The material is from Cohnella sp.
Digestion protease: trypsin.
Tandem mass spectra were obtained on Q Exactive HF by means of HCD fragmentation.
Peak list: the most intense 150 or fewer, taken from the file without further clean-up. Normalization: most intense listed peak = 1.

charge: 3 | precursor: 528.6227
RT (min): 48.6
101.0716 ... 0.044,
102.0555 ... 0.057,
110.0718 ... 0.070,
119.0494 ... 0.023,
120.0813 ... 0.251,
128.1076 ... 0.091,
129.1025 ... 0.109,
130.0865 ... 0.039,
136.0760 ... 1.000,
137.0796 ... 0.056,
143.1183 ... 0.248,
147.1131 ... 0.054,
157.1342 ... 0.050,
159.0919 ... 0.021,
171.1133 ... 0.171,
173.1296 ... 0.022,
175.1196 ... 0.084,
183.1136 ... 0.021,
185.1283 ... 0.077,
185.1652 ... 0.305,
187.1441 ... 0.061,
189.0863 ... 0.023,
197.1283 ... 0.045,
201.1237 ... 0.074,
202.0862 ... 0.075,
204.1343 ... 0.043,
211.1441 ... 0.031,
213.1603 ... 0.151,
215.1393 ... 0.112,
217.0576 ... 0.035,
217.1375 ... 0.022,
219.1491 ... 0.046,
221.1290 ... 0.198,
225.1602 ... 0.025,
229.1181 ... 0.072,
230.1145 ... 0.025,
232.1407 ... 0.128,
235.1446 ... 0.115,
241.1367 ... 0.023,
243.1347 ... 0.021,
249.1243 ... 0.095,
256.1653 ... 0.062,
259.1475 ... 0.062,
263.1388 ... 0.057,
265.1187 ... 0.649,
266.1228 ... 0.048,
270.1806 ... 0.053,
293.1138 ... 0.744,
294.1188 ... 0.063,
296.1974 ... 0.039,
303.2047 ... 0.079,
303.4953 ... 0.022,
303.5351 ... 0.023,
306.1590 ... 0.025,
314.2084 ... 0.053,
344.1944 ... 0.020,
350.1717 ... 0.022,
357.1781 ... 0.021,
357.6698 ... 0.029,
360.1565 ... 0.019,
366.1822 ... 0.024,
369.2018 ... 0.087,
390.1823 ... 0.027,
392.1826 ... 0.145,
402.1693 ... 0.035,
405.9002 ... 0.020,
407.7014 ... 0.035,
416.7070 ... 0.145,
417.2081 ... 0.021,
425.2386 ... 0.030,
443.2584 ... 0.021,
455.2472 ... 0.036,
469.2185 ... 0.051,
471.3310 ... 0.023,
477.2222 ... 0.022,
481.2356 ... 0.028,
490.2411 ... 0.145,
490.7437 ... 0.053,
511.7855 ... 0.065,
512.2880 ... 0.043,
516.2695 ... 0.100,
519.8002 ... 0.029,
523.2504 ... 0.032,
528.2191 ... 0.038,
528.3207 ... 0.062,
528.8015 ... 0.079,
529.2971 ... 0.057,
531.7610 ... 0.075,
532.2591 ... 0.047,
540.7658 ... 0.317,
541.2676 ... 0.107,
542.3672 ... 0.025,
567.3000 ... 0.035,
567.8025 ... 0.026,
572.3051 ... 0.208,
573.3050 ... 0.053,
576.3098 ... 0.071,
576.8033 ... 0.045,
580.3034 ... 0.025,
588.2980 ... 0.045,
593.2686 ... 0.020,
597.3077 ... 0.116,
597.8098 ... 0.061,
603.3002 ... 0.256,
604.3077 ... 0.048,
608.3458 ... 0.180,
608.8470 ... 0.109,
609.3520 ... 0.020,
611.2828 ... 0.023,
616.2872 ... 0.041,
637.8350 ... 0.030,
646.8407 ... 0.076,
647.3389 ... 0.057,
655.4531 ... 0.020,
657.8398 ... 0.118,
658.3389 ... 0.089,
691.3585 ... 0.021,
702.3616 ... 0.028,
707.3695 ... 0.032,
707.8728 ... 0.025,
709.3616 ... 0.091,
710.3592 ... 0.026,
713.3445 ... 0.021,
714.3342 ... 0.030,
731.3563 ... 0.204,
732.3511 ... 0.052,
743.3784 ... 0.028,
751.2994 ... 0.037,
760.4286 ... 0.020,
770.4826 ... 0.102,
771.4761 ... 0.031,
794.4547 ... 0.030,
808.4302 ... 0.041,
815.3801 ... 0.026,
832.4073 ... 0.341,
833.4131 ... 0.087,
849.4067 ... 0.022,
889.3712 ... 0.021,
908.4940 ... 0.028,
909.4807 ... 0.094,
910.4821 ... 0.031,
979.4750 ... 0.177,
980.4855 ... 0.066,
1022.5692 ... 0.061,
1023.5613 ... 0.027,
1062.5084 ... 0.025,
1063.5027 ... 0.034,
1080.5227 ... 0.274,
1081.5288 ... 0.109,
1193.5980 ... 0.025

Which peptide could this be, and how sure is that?
1. GLVYELTVHPGDVGK: very high

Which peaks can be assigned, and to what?
- 102.06: immonium E
- 110.07: immonium H
- 129.10: y1-H2O
- 130.09: y1-NH3
- 136.08: immonium Y
- 137.08: immonium Y isotope
- 143.12: a2
- 147.11: y1
- 171.11: b2
- 204.13: y2
- 270.18: b3
- 296.20: internal LTV-H2O
- 303.20: y3
- 314.21: internal LTV
- 455.25: y9 2+
- 511.79: y10 2+
- 512.29: y10 2+ isotope
- 567.30: y11-H2O 2+
- 567.80: y11-H2O 2+ isotope
- 572.31: y6
- 573.31: y6 isotope
- 576.31: y11 2+
- 657.84: y12 2+
- 658.34: y12 2+ isotope
- 691.36: y7-H2O
- 707.37: y13 2+
- 707.87: y13 2+ isotope
- 709.36: y7
- 710.36: y7 isotope
- 808.43: y8
- 909.48: y9
- 910.48: y9 isotope
- 1022.57: y10
Probable second peptide in the scan: YEVITFTQSFHGR, 3+, precursor 528.93. Ions: y1 175.12, y2 232.14, b2 293.11, y3 369.20, b3 392.18, y4 516.27, y5 603.30, y6 731.36, y7 832.41, y8 979.48, y9 1080.52